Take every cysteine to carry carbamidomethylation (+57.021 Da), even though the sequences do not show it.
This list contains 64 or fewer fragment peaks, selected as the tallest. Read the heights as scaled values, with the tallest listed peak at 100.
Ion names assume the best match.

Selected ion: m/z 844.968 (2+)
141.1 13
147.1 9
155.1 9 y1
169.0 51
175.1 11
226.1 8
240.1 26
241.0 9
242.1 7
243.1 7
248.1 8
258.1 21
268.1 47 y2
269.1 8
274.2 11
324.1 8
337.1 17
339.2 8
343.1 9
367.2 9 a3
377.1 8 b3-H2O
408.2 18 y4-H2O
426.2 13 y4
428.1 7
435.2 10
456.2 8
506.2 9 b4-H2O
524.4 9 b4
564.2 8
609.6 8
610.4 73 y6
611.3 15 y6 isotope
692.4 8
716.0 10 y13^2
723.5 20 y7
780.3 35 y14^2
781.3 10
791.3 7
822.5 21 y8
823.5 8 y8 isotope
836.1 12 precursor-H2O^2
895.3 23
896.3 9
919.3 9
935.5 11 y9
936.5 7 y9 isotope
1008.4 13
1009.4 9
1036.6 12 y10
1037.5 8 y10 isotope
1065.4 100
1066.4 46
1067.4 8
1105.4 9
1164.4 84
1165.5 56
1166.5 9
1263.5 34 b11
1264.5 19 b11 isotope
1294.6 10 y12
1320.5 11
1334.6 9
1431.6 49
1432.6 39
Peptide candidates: {"EEK(+8)EETLVIPSTGIK(+8)": "99%"}
PTMs: a heavy SILAC label on K3 and a heavy SILAC label on K15 | Formula: C61[13C]12H125N13[15N]4O27 | Matched intensity: 35% | Backbone bonds with an ion: 12 of 14 | Source protein: Protein LTV1 homolog (LTV1, Q96GA3) | Order taken from the database: P10-S11, T12-G13

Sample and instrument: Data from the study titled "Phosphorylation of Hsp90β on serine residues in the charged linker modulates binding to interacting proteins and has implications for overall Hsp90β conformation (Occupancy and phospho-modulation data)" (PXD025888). In terms of species, the sample is from Homo sapiens. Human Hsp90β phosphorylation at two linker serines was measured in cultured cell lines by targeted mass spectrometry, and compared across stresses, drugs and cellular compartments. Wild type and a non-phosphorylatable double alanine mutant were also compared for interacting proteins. The mass spectrometer used for acquisition was Orbitrap Fusion. The fragment scans are low resolution (about ±0.5 m/z).